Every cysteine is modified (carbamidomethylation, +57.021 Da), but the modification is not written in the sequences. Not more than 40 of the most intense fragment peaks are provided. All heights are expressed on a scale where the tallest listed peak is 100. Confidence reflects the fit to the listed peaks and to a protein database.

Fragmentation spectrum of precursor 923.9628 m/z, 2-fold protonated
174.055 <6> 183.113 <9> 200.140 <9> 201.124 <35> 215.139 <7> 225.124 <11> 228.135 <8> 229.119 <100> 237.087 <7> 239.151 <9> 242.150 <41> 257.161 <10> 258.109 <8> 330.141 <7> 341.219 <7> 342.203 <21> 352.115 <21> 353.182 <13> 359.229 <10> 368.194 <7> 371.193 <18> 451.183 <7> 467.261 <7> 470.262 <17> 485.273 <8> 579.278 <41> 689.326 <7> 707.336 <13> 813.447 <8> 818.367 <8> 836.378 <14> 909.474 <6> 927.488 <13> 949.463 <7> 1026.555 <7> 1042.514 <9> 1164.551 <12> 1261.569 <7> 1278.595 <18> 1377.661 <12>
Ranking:
  VEIQVNGGTIEQKVDW[Dioxidation] - 0.90
Mods: dioxidation on W16; Chemical formula: C80H127N21O29; Monoisotopic mass: 1845.9109 Da; Matched intensity: 81%; Cleavages seen: 12 of 15; Protein match: Large ribosomal subunit protein uL3 (rpl-3, P50880); Species: Caenorhabditis elegans; Observed mass: 1845.911 Da; Residues whose order the peaks leave open: V1-E2, G7-T9
Ions assigned: b2 229.119, int. IQ 242.150, y4 579.278, a2 201.124, y2 352.115, b3 342.203, y11 1278.595, int. EIQ 371.193, b4 470.262, y6 836.378, int. EIQ-H2O 353.182, y5 707.336, y12 1377.661, y10 1164.551, int. QK 257.161, int. QV-CO 200.140, y6-H2O 818.367, int. EQKV 485.273, int. QV 228.135, int. EQ 258.109, y1 237.087, y11-NH3 1261.569, y3 451.183, int. IQV 341.219, y7 949.463, int. TI 215.139, int. NGGT 330.141

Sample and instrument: Species sampled: Caenorhabditis elegans. Sample details: strain: syp-4::ha(ie29); gfp::cosa-1(meIs8); genotype: HA-tagged SYP-4, GFP-tagged COSA-1; material: meiotic nuclei from germline; time: young adult (48 hours after L1); medium: peptone-enriched nematode growth medium with E. coli OP50; treatment: bait: anti-HA antibody (SYP-4::HA); extract: anti-HA immunoprecipitation, in-gel digestion. Proteolytic enzyme: chymotrypsin.